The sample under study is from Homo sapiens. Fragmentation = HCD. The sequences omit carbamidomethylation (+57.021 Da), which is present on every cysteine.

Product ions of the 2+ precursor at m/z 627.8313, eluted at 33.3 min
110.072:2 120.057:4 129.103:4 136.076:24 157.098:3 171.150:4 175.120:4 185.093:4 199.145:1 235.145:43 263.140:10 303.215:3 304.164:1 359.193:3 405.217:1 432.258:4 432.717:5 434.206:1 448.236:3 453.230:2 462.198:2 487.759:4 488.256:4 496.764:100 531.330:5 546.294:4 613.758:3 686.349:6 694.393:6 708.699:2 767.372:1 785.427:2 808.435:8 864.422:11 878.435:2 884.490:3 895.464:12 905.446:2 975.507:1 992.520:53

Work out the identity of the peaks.
129.103 → y1-H2O
136.076 → Y immonium
157.098 → internal PS-CO
185.093 → internal PS
235.145 → a2
263.140 → b2
303.215 → y2
432.258 → y3
448.236 → y7^2
462.198 → internal PSNY
487.759 → y8-H2O^2
488.256 → y8-NH3^2
496.764 → y8^2
531.330 → y4
546.294 → y9^2
694.393 → y5
808.435 → y6
878.435 → y7-NH3
895.464 → y7
992.520 → y8

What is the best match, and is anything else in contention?
YVPSNYVERK (99%)